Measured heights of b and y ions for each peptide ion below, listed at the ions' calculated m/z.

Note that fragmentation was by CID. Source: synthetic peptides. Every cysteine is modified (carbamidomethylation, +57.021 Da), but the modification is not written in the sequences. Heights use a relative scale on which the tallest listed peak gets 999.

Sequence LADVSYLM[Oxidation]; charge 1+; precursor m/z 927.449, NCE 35
279.137, 90 [y2]
300.155, 40 [b3]
399.224, 40 [b4]
442.201, 300 [y3]
486.256, 40 [b5]
529.233, 390 [y4]
628.301, 190 [y5]
649.319, 589 [b6]
743.328, 140 [y6]
762.403, 999 [b7]
814.365, 20 [y7]

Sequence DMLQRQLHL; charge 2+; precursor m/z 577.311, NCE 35
247.075, 60 [b2]
269.161, 170 [y2]
360.159, 20 [b3]
382.245, 30 [y3]
397.735, 30 [y6++]
443.234, 10 [b7++]
454.277, 170 [y7++]
488.217, 10 [b4]
510.303, 20 [y4]
511.764, 999 [b8++]
519.797, 370 [y8++]
644.318, 30 [b5]
666.405, 60 [y5]
772.377, 70 [b6]
794.463, 70 [y6]
885.461, 460 [b7]
907.547, 30 [y7]
1022.520, 10 [b8]

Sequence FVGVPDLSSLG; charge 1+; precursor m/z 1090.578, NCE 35
403.234, 20 [b4]
500.287, 40 [b5]
615.314, 20 [b6]
688.351, 999 [y7]
728.398, 140 [b7]
787.420, 80 [y8]
815.430, 110 [b8]
844.441, 200 [y9]
902.462, 120 [b9]
1015.546, 699 [b10]

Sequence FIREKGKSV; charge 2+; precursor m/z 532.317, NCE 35
205.118, 30 [y2]
333.213, 10 [y3]
390.235, 30 [y4]
402.240, 10 [y7++]
417.261, 30 [b3]
430.261, 999 [b7++]
458.782, 40 [y8++]
473.777, 150 [b8++]
518.330, 40 [y5]
546.303, 30 [b4]
674.398, 130 [b5]
731.420, 40 [b6]
803.473, 30 [y7]
859.515, 80 [b7]

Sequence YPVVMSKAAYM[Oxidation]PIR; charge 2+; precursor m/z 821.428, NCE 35
261.123, 52 [b2]
288.203, 34 [y2]
360.192, 207 [b3]
385.256, 190 [y3]
419.218, 17 [y7++]
438.736, 34 [b8++]
459.260, 276 [b4]
483.266, 52 [y8++]
526.781, 34 [y9++]
532.291, 207 [y4]
555.786, 34 [b10++]
590.301, 276 [b5]
592.302, 86 [y10++]
629.304, 69 [b11++]
641.836, 396 [y11++]
677.333, 121 [b6]
691.370, 310 [y12++]
695.354, 379 [y5]
734.372, 155 [b13++]
739.897, 448 [y13++]
766.392, 775 [y6]
805.428, 706 [b7]
837.429, 999 [y7]
876.465, 362 [b8]
947.502, 413 [b9]
965.524, 396 [y8]
1052.556, 775 [y9]
1110.565, 241 [b10]
1183.596, 879 [y10]
1257.601, 224 [b11]
1282.665, 310 [y11]
1381.733, 155 [y12]
1467.737, 172 [b13]

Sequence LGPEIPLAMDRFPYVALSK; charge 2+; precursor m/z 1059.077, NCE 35
347.229, 40 [y3]
397.208, 90 [b4]
418.266, 90 [y4]
510.292, 110 [b5]
517.334, 40 [y5]
607.345, 20 [b6]
680.398, 30 [y6]
699.366, 10 [y12++]
720.429, 30 [b7]
777.451, 140 [y7]
791.466, 60 [b8]
800.913, 50 [b14++]
804.434, 460 [y14++]
850.447, 40 [b15++]
860.976, 360 [y15++]
885.966, 190 [b16++]
922.507, 40 [b9]
924.519, 110 [y8]
925.498, 40 [y16++]
942.508, 70 [b17++]
974.024, 360 [y17++]
986.024, 70 [b18++]
1002.535, 150 [y18++]
1037.534, 170 [b10]
1080.620, 320 [y9]
1193.635, 80 [b11]
1195.647, 90 [y10]
1326.688, 130 [y11]
1340.703, 160 [b12]
1397.725, 100 [y12]
1510.809, 40 [y13]
1600.819, 80 [b14]
1607.861, 999 [y14]
1699.888, 170 [b15]
1720.945, 40 [y15]
1770.925, 100 [b16]
1884.009, 70 [b17]

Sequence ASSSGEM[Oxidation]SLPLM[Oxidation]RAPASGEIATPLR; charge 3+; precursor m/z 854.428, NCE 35
385.256, 133 [y3]
486.303, 200 [y4]
556.309, 266 [y11++]
557.341, 400 [y5]
666.240, 133 [b7]
669.878, 466 [y13++]
670.425, 866 [y6]
690.318, 200 [b13++]
725.837, 466 [b14++]
743.396, 466 [y14++]
753.272, 133 [b8]
774.363, 200 [b15++]
799.467, 266 [y7]
809.882, 266 [b16++]
866.356, 200 [b9]
905.006, 666 [y17++]
943.521, 400 [y9]
946.430, 133 [b19++]
948.522, 999 [y18++]
1002.972, 200 [b20++]
1014.558, 133 [y10]
1022.040, 866 [y19++]
1038.490, 133 [b21++]
1076.493, 133 [b11]
1086.561, 333 [y20++]
1089.014, 200 [b22++]
1111.611, 999 [y11]
1115.072, 666 [y21++]
1137.541, 67 [b23++]
1158.588, 266 [y22++]
1182.648, 133 [y12]
1202.104, 133 [y23++]
1223.528, 67 [b12]
1450.667, 133 [b14]

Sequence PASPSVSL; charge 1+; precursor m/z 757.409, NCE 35
256.129, 70 [b3]
318.202, 30 [y3]
353.182, 160 [b4]
405.234, 10 [y4]
440.214, 110 [b5]
502.287, 999 [y5]
539.282, 539 [b6]
589.319, 370 [y6]
626.314, 559 [b7]
660.356, 30 [y7]

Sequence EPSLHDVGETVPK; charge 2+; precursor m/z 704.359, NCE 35
227.103, 41 [b2]
244.166, 408 [y2]
343.234, 41 [y3]
418.201, 41 [b8++]
422.724, 41 [y8++]
427.219, 41 [b4]
444.282, 143 [y4]
482.722, 41 [b9++]
491.254, 184 [y9++]
547.796, 61 [y10++]
564.278, 82 [b5]
573.324, 122 [y5]
582.780, 102 [b11++]
591.312, 387 [y11++]
630.346, 347 [y6]
631.307, 224 [b12++]
639.838, 999 [y12++]
679.305, 82 [b6]
729.414, 245 [y7]
778.373, 82 [b7]
835.394, 20 [b8]
844.441, 285 [y8]
964.437, 82 [b9]
981.500, 306 [y9]
1094.584, 82 [y10]
1164.553, 184 [b11]
1181.616, 41 [y11]
1261.606, 41 [b12]

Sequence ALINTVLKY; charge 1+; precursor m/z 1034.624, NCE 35
298.213, 53 [b3]
310.176, 35 [y2]
412.255, 70 [b4]
423.260, 123 [y3]
513.303, 210 [b5]
522.329, 140 [y4]
612.372, 999 [b6]
623.376, 140 [y5]
725.456, 491 [b7]
737.419, 263 [y6]
850.503, 175 [y7]
853.551, 403 [b8]

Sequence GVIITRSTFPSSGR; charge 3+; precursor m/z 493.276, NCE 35
157.097, 46 [b2]
252.132, 604 [y5++]
270.181, 163 [b3]
319.172, 35 [y3]
320.711, 35 [b6++]
325.666, 256 [y6++]
364.227, 23 [b7++]
383.265, 105 [b4]
406.204, 302 [y4]
414.751, 209 [b8++]
419.706, 46 [y8++]
484.313, 197 [b5]
503.257, 999 [y5]
536.811, 81 [b10++]
548.281, 569 [y10++]
580.327, 23 [b11++]
604.823, 627 [y11++]
623.843, 23 [b12++]
640.414, 46 [b6]
650.326, 209 [y6]
652.354, 70 [b13++]
661.365, 929 [y12++]
727.446, 23 [b7]
751.373, 23 [y7]
828.494, 128 [b8]
838.405, 23 [y8]
975.562, 244 [b9]